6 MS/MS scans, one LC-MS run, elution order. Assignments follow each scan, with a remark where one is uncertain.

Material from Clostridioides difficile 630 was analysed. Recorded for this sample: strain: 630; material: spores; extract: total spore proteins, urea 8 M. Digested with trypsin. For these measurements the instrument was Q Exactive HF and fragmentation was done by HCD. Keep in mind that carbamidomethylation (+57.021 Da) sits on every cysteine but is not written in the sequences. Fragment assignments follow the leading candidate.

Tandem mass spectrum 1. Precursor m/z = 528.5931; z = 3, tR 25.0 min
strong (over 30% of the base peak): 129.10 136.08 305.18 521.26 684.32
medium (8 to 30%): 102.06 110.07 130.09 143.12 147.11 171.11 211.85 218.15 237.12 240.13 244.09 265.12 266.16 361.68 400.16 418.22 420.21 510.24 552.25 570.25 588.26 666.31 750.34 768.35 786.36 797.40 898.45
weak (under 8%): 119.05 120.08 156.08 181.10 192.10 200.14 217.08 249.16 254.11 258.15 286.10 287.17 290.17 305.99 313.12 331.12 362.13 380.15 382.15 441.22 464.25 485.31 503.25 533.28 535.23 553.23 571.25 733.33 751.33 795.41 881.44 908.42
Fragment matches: {"y6": 684.32, "imm. Y": 136.08, "y1-H2O": 129.10, "y5": 521.26, "y3": 305.18, "y7": 797.40, "y1": 147.11, "b7-H2O": 768.35, "y4": 420.21, "b5-H2O": 570.25, "b2-H2O": 240.13, "int. YT-CO": 237.12, "y1-NH3": 130.09, "y2": 218.15, "y6-H2O": 666.31, "b5": 588.26, "a1": 102.06, "y8": 898.45, "int. NE": 244.09, "int. YT": 265.12, "b7": 786.36, "int. NES": 331.12, "y5-H2O": 503.25, "int. YTD": 380.15, "int. ES": 217.08, "b8-H2O": 881.44, "b8-H2O²⁺": 441.22, "y3-H2O": 287.17, "b2": 258.15, "int. YTD-H2O": 362.13, "y2-H2O": 200.14, "int. NES-H2O": 313.12}
Likeliest peptide: EKNESPTIYTDSAK isolated at M+1 99%

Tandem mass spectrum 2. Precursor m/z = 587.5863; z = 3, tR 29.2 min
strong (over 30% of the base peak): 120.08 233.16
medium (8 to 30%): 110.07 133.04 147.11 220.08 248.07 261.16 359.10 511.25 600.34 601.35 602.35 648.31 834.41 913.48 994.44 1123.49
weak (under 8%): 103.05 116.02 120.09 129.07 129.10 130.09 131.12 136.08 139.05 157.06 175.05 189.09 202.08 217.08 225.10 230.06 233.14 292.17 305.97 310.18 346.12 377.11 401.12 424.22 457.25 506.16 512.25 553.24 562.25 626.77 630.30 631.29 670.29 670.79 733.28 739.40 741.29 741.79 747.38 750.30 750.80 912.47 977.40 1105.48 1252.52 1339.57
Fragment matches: {"imm. F": 120.08, "a2": 233.16, "imm. C(cam)": 133.04, "y5": 648.31, "y4": 511.25, "y8": 994.44, "int. CS-CO": 220.08, "int. CSE-H2O": 359.10, "y7": 834.41, "int. CS": 248.07, "b2": 261.16, "y1": 147.11, "imm. H": 110.07, "y9": 1123.49, "y2": 310.18, "y1-H2O": 129.10, "y11²⁺ isotope": 670.79, "int. CSE": 377.11, "y12²⁺ isotope": 750.80, "int. CSEE": 506.16, "y3": 424.22, "int. SE-CO": 189.09, "y6": 747.38, "int. SE": 217.08, "y1-NH3": 130.09, "y12-NH3²⁺": 741.79, "y12²⁺": 750.30, "int. CS-H2O": 230.06, "y10": 1252.52, "int. SEE": 346.12, "int. HS": 225.10, "y11²⁺": 670.29, "y5-NH3": 631.29, "imm. Y": 136.08, "y9²⁺": 562.25, "y11": 1339.57, "y9-H2O": 1105.48, "y5-H2O": 630.30, "int. SN": 202.08, "y8-NH3": 977.40, "y9-H2O²⁺": 553.24, "y12-H2O²⁺": 741.29, "y10²⁺": 626.77, "y2-H2O": 292.17}
Likeliest peptide: FICSEECSVHSNYK isolated at M+1 99%

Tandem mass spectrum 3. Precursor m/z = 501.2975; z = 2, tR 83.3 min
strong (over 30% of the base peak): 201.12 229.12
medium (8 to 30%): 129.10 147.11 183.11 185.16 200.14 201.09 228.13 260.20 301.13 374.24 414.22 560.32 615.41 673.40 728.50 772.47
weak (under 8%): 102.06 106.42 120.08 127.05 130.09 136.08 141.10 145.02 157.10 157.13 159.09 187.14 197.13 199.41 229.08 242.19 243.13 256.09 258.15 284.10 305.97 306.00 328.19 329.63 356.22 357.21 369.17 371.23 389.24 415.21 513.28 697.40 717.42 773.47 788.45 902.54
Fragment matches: {"a2": 201.12, "b2": 229.12, "y4": 560.32, "y5": 673.40, "int. NI-CO": 200.14, "y1-H2O": 129.10, "y2": 260.20, "y1": 147.11, "y6": 772.47, "int. NI": 228.13, "y3": 374.24, "int. WN": 301.13, "imm. W": 159.09, "y3-NH3": 357.21, "b3": 328.19, "int. VIWN": 513.28, "y1-NH3": 130.09, "y2-H2O": 242.19}
Likeliest peptide: DLVIWNIK isolated at M+1 99%

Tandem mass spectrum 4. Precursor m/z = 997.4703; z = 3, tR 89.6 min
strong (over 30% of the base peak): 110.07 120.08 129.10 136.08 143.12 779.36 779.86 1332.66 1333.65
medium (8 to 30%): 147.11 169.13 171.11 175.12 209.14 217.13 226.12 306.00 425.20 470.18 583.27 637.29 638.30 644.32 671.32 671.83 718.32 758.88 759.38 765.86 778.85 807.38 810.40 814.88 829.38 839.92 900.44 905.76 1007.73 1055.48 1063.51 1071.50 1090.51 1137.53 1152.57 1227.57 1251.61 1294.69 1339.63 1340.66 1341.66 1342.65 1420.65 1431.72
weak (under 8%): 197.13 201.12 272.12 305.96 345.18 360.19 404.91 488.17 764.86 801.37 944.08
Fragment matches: {"imm. H": 110.07, "y11 isotope": 1333.65, "imm. Y": 136.08, "a2": 143.12, "y11": 1332.66, "y1-H2O": 129.10, "b13²⁺ isotope": 779.86, "b13²⁺": 779.36, "imm. F": 120.08, "b2": 171.11, "y1": 147.11, "b12": 1420.65, "b11²⁺": 637.29, "y12": 1431.72, "y5": 583.27, "y7": 810.40, "int. VP-CO": 169.13, "y3": 425.20, "b6": 644.32, "b7": 807.38, "b9": 1071.50, "int. IS": 201.12, "int. PVY": 360.19, "int. VP": 197.13, "int. TDK": 345.18}
Likeliest peptide: GITDKEYYTN[Deamidated]SFHVPVYYNISAYDK isolated at M+2 70%; alternatively GITDKEYYTNSFHVPVYYNISAYDK isolated at M+3 20%
Either deamidation, or the instrument picked a heavier isotope.

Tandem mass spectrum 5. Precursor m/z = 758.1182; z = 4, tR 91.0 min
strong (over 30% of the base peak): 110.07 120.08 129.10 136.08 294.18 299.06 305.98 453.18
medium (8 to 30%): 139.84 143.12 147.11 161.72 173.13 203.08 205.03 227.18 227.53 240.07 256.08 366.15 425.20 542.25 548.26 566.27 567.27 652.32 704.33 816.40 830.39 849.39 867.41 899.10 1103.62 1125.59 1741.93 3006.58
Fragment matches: {"imm. Y": 136.08, "imm. H": 110.07, "y2": 294.18, "y1-H2O": 129.10, "imm. F": 120.08, "b4": 453.18, "b5-H2O": 548.26, "y1": 147.11, "b8": 849.39, "y6": 704.33, "y5": 567.27, "y7": 867.41, "b5": 566.27, "b3": 366.15, "y14²⁺": 816.40, "int. II": 227.18, "b8²⁺": 425.20}
Likeliest peptide: NNHSIPDAYSIAIHTDQGIIYHTGDFK isolated at M+2 85%; alternatively NNHSIPDAYSIAIHTDQ[Deamidated]GIIYHTGDFK isolated at M+1 5%
Either deamidation, or the instrument picked a heavier isotope.

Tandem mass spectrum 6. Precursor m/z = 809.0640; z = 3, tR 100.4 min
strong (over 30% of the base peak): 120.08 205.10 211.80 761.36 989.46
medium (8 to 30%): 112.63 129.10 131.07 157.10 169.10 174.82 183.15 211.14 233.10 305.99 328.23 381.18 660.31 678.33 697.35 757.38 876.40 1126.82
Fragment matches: {"imm. F": 120.08, "y7": 761.36, "b8": 989.46, "a2": 205.10, "y7²⁺": 381.18, "b2": 233.10, "y8": 876.40, "b11-NH3²⁺": 660.31, "y1-H2O": 129.10}
Likeliest peptide: TMVKPMWDLFSVIDPM[Oxidation]ANQGK isolated at M+1 60%